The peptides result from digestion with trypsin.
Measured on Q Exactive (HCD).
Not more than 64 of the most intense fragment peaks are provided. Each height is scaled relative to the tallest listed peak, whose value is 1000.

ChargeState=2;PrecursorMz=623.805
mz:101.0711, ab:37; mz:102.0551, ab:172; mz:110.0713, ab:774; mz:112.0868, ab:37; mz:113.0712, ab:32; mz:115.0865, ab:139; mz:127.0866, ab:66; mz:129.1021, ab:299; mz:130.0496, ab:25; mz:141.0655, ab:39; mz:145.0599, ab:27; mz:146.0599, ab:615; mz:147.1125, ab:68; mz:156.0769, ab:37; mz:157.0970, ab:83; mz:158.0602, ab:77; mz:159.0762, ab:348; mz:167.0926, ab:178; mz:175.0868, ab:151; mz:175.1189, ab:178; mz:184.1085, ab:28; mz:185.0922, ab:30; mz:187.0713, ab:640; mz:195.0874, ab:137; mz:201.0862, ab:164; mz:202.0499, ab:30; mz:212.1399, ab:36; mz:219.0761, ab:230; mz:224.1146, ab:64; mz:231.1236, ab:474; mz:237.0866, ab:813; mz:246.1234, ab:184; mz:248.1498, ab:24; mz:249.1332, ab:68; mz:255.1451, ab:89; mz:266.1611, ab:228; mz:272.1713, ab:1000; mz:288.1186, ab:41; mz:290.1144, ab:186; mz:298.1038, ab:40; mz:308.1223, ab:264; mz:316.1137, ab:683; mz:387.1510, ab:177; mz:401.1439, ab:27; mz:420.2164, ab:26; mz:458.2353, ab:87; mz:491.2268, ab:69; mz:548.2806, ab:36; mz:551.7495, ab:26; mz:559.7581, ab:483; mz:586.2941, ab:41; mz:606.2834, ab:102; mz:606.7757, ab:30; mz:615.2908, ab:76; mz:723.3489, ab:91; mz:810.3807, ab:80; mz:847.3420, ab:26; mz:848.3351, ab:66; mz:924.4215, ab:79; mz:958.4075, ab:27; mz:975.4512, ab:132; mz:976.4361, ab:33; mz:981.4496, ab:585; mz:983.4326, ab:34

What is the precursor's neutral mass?
1245.595 Da, which is the difference m/z − 1.00728 multiplied by 2.

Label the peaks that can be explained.
y(2) at 272.1713, H immonium at 110.0713, y(9) at 981.4496, y(10)^2+ at 559.7581, b(2) at 266.1611, y(1) at 175.1189, E immonium at 102.0551, y(6) at 723.3489, y(2)-17 at 255.1451, y(4) at 458.2353, y(7) at 810.3807, y(8) at 924.4215, prec-17^2+ at 615.2908, y(9)^2+ at 491.2268, b(2)-17 at 249.1332, y(5) at 586.2941, Q immonium at 101.0711, R-17 immonium at 112.0868, b(9)-17 at 958.4075, b(2)-18 at 248.1498

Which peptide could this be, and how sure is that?
KHGNSHQGEPR (99%)

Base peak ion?
For m/z 272.1713, the assignment is y(2): the last 2 residues (PR), charge 1+.